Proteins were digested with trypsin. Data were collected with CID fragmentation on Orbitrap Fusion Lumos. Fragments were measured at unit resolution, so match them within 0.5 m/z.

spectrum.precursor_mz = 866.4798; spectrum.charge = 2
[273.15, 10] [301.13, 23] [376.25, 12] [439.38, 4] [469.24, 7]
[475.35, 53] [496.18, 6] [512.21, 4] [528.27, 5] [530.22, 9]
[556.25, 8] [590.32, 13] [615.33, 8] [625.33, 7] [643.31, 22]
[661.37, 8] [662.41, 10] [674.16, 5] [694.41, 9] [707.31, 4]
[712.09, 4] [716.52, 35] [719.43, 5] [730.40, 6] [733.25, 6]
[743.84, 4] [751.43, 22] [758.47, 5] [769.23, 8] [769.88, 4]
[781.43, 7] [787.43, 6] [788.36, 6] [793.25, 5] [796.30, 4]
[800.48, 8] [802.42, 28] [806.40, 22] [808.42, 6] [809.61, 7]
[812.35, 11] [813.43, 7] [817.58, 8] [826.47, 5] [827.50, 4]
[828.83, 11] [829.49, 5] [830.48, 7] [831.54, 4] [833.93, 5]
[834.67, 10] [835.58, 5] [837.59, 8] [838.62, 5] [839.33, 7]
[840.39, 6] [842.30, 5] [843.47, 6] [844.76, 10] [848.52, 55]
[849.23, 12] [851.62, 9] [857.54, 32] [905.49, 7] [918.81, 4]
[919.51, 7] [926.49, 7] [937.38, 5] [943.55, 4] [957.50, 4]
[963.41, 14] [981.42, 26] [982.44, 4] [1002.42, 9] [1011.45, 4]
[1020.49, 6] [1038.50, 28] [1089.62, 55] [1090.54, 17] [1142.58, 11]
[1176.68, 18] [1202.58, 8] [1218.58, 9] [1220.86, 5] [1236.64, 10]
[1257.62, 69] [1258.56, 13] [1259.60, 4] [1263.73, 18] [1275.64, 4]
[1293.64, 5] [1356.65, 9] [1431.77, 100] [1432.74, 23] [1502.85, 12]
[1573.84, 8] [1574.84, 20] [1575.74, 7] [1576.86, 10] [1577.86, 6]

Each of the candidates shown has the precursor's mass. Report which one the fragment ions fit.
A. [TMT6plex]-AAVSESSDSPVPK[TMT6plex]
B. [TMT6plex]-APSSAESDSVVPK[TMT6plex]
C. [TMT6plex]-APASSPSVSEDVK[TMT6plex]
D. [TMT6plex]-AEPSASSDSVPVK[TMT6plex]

Final answer: C, [TMT6plex]-APASSPSVSEDVK[TMT6plex].

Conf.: 99%
Marked peaks:
* 273.15 = a1
* 301.13 = b1
* 376.25 = y1
* 469.24 = b3
* 475.35 = y2
* 528.27 = a4
* 556.25 = b4
* 590.32 = y3
* 615.33 = a5
* 625.33 = b5-H2O
* 643.31 = b5
* 716.52 = y12²⁺
* 719.43 = y4
* 806.40 = y5
* 857.54 = precursor-H2O²⁺
* 905.49 = y6
* 926.49 = b8
* 1089.62 = y8
* 1090.54 = y8+i
* 1142.58 = b10
* 1176.68 = y9
* 1257.62 = b11
* 1258.56 = b11+i
* 1263.73 = y10
* 1356.65 = b12
* 1431.77 = y12
* 1432.74 = y12+i